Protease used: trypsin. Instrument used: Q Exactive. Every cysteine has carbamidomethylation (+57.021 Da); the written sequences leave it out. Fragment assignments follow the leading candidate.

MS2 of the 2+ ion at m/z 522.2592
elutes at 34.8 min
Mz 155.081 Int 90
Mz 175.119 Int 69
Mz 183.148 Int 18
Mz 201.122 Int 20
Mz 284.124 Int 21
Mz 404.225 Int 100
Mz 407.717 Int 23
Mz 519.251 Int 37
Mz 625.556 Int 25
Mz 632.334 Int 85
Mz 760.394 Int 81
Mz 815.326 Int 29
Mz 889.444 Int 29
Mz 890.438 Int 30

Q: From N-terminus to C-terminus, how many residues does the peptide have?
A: Length: 10 residues.

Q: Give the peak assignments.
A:
155.081,b2
175.119,y1
284.124,b3
404.225,y4
519.251,y5
632.334,y6
760.394,y7
889.444,y8

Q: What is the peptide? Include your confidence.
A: {"GPEQLDGATR": 0.99}

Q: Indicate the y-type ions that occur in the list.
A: y1, y4, y5, y6, y7 and y8.

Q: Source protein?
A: Glucans biosynthesis glucosyltransferase H (opgH, Q9HUA6), residues 792 to 801.